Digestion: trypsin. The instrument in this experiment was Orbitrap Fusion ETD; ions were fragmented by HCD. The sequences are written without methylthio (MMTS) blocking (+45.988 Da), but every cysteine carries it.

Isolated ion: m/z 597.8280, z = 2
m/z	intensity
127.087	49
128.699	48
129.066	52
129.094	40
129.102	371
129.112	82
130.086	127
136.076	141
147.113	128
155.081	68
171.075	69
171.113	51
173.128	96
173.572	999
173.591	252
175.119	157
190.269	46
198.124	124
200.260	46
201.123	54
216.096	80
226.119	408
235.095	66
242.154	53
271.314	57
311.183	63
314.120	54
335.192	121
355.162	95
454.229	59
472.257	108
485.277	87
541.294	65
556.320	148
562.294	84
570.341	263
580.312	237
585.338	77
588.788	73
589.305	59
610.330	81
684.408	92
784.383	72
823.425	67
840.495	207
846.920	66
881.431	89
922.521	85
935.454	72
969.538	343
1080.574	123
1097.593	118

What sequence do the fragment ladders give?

In neutral form, the 2+ precursor at m/z 597.8280 has a mass of 1193.641 Da.

y series, C-terminal residue first, counted from water plus a proton (19.018):
y1 147.113: +128.095 = K
y3 335.192: +188.079 = maybe G + M, or S + T; order not shown
y4 472.257: +137.065 = H
y5 585.338: +113.081 = L/I
y6 684.408: +99.070 = V
y? 840.495: +156.087 = maybe R, or G + V; order not shown
y? 969.538: +129.043 = E
y? 1097.593: +128.055 = Q
Step from the final y ion to the whole peptide (MH+): 97.06 = P

In the b series, reading runs from the N-terminus and begins at a proton (1.007):
b2 226.119: +225.112 = maybe P + Q; order not shown
b3 355.162: +129.043 = E
b? 610.330: +255.168 = maybe R + V; order not shown

Combined: PQE[gap 156.087]VLH[gap 188.079]K. These steps give only the mass of each gap. I and L are not distinguished.

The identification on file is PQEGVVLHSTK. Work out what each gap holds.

Gap 156.087 -> GV (156.090)
Gap 188.079 -> ST (188.080)
The peptide's calculated mass is 1193.640 Da.

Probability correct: 0.99
Identified fragments: 129.102 y1-H2O | 130.086 y1-NH3 | 147.113 y1 | 198.124 a2 | 226.119 b2 | 335.192 y3 | 355.162 b3 | 472.257 y4 | 485.277 y9++ | 585.338 y5 | 610.330 b6 | 684.408 y6 | 840.495 y8 | 969.538 y9 | 1080.574 y10-NH3 | 1097.593 y10